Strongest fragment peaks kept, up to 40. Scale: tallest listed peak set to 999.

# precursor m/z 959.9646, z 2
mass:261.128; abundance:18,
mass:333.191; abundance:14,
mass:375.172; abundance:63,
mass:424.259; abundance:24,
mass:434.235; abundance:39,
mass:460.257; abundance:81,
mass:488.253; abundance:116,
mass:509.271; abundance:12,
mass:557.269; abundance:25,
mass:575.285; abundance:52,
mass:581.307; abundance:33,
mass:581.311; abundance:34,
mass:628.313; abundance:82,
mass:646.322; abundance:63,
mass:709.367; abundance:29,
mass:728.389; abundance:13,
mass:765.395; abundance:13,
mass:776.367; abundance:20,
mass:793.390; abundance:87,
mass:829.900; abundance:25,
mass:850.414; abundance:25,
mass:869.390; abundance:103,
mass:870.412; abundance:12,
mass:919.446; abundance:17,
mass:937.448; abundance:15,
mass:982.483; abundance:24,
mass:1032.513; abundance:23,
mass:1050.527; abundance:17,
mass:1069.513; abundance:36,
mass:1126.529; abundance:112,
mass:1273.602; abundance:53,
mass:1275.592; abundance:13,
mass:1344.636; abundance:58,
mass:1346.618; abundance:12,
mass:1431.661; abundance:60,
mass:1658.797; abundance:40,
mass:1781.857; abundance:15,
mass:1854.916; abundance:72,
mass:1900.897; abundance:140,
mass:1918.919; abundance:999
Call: M[+15.9949]INISAFGSIC[+57.0215]QFTASR
ID confidence: high, 99%
Next best: none
Precursor mass error: +3.6 ppm
Backbone bonds with an ion: 13 of 16
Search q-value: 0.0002
Observed mass: 1917.915 Da
Stretches of unproven order: M1-I2, A15-R17
Matched peaks:
mass:261.128; abundance:18; assignment:b2+,
mass:333.191; abundance:14; assignment:y3+,
mass:375.172; abundance:63; assignment:b3+,
mass:424.259; abundance:24; assignment:b4-CH4SO+,
mass:434.235; abundance:39; assignment:y4+,
mass:460.257; abundance:81; assignment:a4+,
mass:488.253; abundance:116; assignment:b4+,
mass:509.271; abundance:12; assignment:unassigned,
mass:557.269; abundance:25; assignment:b5-H2O+,
mass:575.285; abundance:52; assignment:b5+,
mass:581.307; abundance:33; assignment:y5+,
mass:581.311; abundance:34; assignment:unassigned,
mass:628.313; abundance:82; assignment:b6-H2O+,
mass:646.322; abundance:63; assignment:b6+,
mass:709.367; abundance:29; assignment:y6+,
mass:728.389; abundance:13; assignment:unassigned,
mass:765.395; abundance:13; assignment:a7+,
mass:776.367; abundance:20; assignment:b7-NH3+,
mass:793.390; abundance:87; assignment:b7+,
mass:829.900; abundance:25; assignment:y15++,
mass:850.414; abundance:25; assignment:b8+,
mass:869.390; abundance:103; assignment:y7+,
mass:870.412; abundance:12; assignment:unassigned,
mass:919.446; abundance:17; assignment:b9-H2O+,
mass:937.448; abundance:15; assignment:b9+,
mass:982.483; abundance:24; assignment:y8+,
mass:1032.513; abundance:23; assignment:b10-H2O+,
mass:1050.527; abundance:17; assignment:b10+,
mass:1069.513; abundance:36; assignment:y9+,
mass:1126.529; abundance:112; assignment:y10+,
mass:1273.602; abundance:53; assignment:y11+,
mass:1275.592; abundance:13; assignment:unassigned,
mass:1344.636; abundance:58; assignment:y12+,
mass:1346.618; abundance:12; assignment:unassigned,
mass:1431.661; abundance:60; assignment:y13+,
mass:1658.797; abundance:40; assignment:y15+,
mass:1781.857; abundance:15; assignment:unassigned,
mass:1854.916; abundance:72; assignment:unassigned,
mass:1900.897; abundance:140; assignment:unassigned,
mass:1918.919; abundance:999; assignment:p+

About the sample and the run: Septimatrevirus and Pbunavirus phages were isolated and characterized for host range against carbapenem-resistant Pseudomonas aeruginosa, cytotoxicity and cocktail stability. Proteomics was used to characterize a purified phage preparation (virion proteins); a single run is deposited. Peptides were generated by digestion with trypsin. Source instrument: timsTOF HT.